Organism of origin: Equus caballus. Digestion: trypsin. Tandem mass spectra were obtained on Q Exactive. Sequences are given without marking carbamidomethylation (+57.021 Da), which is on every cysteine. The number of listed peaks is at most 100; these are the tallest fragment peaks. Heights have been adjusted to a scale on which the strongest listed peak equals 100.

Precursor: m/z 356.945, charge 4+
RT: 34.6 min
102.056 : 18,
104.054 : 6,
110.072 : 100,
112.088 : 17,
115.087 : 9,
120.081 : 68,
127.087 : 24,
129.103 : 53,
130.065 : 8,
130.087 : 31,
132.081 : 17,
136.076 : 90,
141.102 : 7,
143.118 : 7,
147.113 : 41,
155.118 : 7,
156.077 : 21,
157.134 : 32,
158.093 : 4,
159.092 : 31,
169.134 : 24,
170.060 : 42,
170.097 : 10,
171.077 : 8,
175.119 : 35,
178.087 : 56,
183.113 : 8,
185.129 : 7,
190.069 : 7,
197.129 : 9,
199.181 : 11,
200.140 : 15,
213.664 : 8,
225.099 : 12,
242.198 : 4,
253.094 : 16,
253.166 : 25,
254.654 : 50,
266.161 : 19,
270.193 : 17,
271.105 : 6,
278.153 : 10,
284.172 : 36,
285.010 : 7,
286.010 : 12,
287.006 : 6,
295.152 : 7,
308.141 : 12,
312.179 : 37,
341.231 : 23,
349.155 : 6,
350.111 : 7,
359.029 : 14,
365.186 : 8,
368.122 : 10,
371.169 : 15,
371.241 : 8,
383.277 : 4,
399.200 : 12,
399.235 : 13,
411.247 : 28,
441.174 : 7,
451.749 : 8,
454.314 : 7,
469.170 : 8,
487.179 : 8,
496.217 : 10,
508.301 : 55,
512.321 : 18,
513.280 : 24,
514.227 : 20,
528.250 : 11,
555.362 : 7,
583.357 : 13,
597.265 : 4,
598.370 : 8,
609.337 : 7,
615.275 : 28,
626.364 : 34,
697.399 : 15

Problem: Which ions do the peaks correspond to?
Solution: [(147.113, "y1 +K"), (284.172, "y2 +H"), (399.200, "y3 +D"), (514.227, "y4 +D"), (615.275, "y5 +T"), (308.141, "y5^2"), (185.129, "b2 +AL"), (341.231, "b3 +R"), (454.314, "b4 +L"), (583.357, "b5 +E"), (697.399, "b6 +N"), (129.103, "y1-H2O"), (130.087, "y1-NH3"), (266.161, "y2-H2O"), (496.217, "y4-H2O"), (597.265, "y5-H2O"), (157.134, "a2"), (555.362, "a5"), (368.122, "DDH internal"), (383.277, "LRL internal"), (399.235, "RLE internal"), (469.170, "TDDH internal"), (512.321, "LRLE internal"), (513.280, "RLEN internal"), (102.056, "imm. E"), (110.072, "imm. H"), (112.088, "imm. R-NH3")]

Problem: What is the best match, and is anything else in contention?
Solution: ALRLENITDDHK
Est. probability: 99%
Could also be: n/a

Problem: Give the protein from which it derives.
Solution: Interferon induced protein with tetratricopeptide repeats 5 (IFIT5, A0A9L0TSZ4), residues 419 to 430; it is shared, with other genes numbering 1.

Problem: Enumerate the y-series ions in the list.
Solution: y1, y2, y3, y4 and y5.

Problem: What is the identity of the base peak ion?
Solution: The ion imm. H accounts for m/z 110.072: the immonium ion of histidine.